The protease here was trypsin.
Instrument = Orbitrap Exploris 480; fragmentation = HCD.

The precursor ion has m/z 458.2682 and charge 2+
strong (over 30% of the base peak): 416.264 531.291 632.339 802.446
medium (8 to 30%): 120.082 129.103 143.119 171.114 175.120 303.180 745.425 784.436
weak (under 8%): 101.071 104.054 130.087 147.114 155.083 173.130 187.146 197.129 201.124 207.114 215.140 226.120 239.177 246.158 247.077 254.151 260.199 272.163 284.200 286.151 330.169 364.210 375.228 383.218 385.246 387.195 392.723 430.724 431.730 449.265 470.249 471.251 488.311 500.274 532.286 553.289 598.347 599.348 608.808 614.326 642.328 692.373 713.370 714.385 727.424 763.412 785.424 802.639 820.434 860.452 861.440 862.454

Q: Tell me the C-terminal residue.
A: Arginine [R].

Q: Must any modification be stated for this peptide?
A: No, none.

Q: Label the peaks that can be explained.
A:
y1: 175.120
y2: 246.158
y3: 303.180
y4: 416.264
y5: 531.291
y6: 632.339
y7: 745.425
y8: 802.446
b2: 171.114
b3: 284.200
b4: 385.246
b5: 500.274
y3-NH3: 286.151
y6-H2O: 614.326
y7-H2O(2+): 364.210
y8-H2O: 784.436
y8-NH3: 785.424
y8-H2O(2+): 392.723
a2: 143.119
precursor-H2O(2+): 449.265
internal LT-CO: 187.146
internal LT-H2O: 197.129
internal LT: 215.140
internal GLT-H2O: 254.151
internal GLT: 272.163
internal LTD: 330.169

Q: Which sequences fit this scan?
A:
1) LGLTDLGAR: 99%
Looks chimeric with: MDISFQSGVFDKSHAR (4+, m/z 456.98): b2 247.077, y3 383.218, y4 470.249, y5 598.347, y6 713.370